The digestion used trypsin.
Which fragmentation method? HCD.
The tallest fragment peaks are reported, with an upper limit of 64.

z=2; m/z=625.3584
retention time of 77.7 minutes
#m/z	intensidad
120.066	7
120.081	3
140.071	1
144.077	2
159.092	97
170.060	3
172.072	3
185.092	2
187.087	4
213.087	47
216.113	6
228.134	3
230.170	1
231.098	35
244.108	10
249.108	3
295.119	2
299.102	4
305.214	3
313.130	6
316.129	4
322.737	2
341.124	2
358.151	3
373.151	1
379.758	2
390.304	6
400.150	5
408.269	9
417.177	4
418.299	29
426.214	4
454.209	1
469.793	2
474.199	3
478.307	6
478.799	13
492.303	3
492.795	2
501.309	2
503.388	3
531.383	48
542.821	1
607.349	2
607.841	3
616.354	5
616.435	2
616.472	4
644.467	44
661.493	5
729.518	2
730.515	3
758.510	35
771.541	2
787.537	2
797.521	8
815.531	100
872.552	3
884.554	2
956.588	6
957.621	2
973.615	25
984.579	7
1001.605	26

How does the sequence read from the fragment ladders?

A neutral mass of 1248.702 Da follows from the precursor at m/z 625.3584 with charge 2+.

Starting from a proton (1.007), the b series reads from the N-terminus:
b1 418.299: +417.292 = L/I with the terminal +304.21
b2 531.383: +113.084 = L/I
b3 644.467: +113.084 = L/I
b4 758.510: +114.043 = N
b5 815.531: +57.021 = G
b6 1001.605: +186.074 = W
Difference between MH+ less water and the last b ion: 230.09 = a gap (could be E + T, or M + V, in either order)

Partial sequence: (+304.21)-LLLNGW{230.09}. I and L are not distinguished.

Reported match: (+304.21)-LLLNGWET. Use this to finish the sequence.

- ET: calculated 230.090, observed 230.09
The whole peptide comes to 1248.704 Da, against 1248.702 measured.

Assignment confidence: 99%
Annotated peaks: 120.07 y1 +T, 249.11 y2 +E, 418.30 b1 +(+304.21)-L, 531.38 b2 +L, 644.47 b3 +L, 758.51 b4 +N, 815.53 b5 +G, 1001.61 b6 +W, 231.10 y2-18, 417.18 y3-18, 474.20 y4-18, 797.52 b5-18, 984.58 b6-17, 390.30 a1, 503.39 a2, 616.47 a3, 730.52 a4, 787.54 a5, 973.62 a6, 616.35 p-18^2, 144.08 NG-28 internal, 172.07 NG internal, 216.11 GW-28 internal, 228.13 LN internal, 244.11 GW internal, 316.13 WE internal, 358.15 NGW internal, 373.15 GWE internal, 159.09 immonium W, 305.21 whole tag